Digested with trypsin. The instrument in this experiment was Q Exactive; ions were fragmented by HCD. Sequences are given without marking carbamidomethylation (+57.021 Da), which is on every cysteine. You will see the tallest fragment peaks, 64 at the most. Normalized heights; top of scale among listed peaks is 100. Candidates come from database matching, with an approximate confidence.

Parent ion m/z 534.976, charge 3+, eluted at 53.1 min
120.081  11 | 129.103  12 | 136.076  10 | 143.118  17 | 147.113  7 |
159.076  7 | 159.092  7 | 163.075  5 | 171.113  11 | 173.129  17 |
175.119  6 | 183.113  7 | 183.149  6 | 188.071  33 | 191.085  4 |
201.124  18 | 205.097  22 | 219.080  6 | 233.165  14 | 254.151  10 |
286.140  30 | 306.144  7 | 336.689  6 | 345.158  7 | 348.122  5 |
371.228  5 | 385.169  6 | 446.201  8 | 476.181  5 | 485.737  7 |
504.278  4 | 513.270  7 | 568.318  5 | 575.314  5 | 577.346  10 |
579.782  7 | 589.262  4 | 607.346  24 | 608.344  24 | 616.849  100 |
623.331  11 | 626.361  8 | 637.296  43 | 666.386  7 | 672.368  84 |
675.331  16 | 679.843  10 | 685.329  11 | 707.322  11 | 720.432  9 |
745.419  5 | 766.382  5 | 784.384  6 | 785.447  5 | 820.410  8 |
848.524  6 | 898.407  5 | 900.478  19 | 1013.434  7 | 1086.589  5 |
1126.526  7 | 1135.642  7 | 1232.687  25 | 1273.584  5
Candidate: LSAVPGTEKLPYSLK [99%]
Mods: none
Formula: C74H123N17O22
Calculated mass: 1601.9029 Da
Bond coverage: 11 of 14
Fragment annotation: {"y_1 +K": 147.113, "y_5": 607.346, "y_6 +L": 720.432, "y_7 +K": 848.524, "y_10 +GTE": 1135.642, "y_10(2+)": 568.318, "y_11 +P": 1232.687, "y_11(2+)": 616.849, "y_12(2+) +V": 666.386, "y_14(2+) +SA": 745.419, "b_2 +LS": 201.124, "b_4 +AV": 371.228, "b_7 +PGT": 626.361, "b_13(2+)": 672.368, "y_1-H2O": 129.103, "b_2-H2O": 183.113, "b_3-H2O": 254.151, "b_7-H2O": 608.344, "a_2": 173.129, "int. AV-CO": 143.118, "int. SA": 159.076, "int. AV": 171.113, "int. PGTE": 385.169, "int. PGTEK": 513.270, "imm(Y)": 136.076}